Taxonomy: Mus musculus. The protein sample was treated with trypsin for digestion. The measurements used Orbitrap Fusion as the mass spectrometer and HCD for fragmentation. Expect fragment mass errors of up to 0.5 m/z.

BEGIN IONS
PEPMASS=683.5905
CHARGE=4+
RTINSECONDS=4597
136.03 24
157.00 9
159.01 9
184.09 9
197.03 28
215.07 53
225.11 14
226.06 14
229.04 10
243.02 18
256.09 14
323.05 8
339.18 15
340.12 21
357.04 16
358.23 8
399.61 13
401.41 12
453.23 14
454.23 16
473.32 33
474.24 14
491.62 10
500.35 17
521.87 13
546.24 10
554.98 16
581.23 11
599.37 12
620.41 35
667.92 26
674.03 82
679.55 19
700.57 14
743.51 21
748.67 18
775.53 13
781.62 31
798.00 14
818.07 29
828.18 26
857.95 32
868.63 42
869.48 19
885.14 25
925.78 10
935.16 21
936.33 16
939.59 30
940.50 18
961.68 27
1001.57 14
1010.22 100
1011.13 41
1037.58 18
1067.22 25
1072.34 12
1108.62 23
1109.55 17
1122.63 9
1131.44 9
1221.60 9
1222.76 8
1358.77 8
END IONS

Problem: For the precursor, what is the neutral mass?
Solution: Neutral mass: 2730.333 Da; formula: (m/z − 1.00728) × 4.

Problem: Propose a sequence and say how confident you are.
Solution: ELNNQNPWTFEHIATANMFGIRK - firm, 99%

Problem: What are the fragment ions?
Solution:
ion	m/z
Imm-W	159.01
a2	215.07
b2-H2O	225.11
b2	243.02
b3-H2O	339.18
b3-NH3	340.12
b4-H2O	453.23
b4-NH3	454.23
y4	473.32
y4 M+1	474.24
y10^2	554.98
b5-H2O	581.23
b5	599.37
y5	620.41
y17^3	674.03
y14^2	818.07
y15^2	868.63
y16^2	961.68
y17^2	1010.22
y9	1037.58
y18^2	1067.22
y10	1108.62
y10 M+1	1109.55
y19^2	1131.44
y11	1221.60
y11 M+1	1222.76
y12	1358.77

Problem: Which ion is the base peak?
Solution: Ion y17^2 is the peak at m/z 1010.22: the last 17 residues (PWTFEHIATANMFGIRK), charge 2+.

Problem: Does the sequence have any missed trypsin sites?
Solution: The number of missed sites is 1: after R22.